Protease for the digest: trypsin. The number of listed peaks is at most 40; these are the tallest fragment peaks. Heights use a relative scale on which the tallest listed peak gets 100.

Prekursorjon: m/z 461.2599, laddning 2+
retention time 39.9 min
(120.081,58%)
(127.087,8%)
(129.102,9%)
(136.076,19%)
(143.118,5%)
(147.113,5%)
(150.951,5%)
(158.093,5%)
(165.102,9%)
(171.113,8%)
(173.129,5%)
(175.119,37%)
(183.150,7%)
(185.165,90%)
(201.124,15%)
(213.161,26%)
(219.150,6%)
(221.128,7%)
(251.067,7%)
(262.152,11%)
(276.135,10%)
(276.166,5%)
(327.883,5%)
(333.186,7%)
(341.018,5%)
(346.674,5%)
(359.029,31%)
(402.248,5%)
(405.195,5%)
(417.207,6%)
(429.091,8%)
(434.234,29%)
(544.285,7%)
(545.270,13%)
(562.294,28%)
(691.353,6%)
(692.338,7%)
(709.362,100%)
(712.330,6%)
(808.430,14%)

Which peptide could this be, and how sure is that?
LVFQTGTR, probability 99%

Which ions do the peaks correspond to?
120.081 (immonium F); 158.093 (y(1)-NH3); 175.119 (y(1)); 185.165 (a(2)); 213.161 (b(2)); 276.135 (FQ internal); 276.166 (y(2)); 333.186 (y(3)); 346.674 (y(6)-NH3++); 417.207 (y(4)-NH3); 434.234 (y(4)); 544.285 (y(5)-H2O); 545.270 (y(5)-NH3); 562.294 (y(5)); 691.353 (y(6)-H2O); 692.338 (y(6)-NH3); 709.362 (y(6)); 808.430 (y(7))

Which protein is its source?
Bms1-type G domain-containing protein (PTSG_01250, F2TZT2, Salpingoeca rosetta), residues 656 to 663.

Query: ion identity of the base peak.
You are looking at y(6) at m/z 709.362, which corresponds to the last 6 residues (FQTGTR), charge 1+.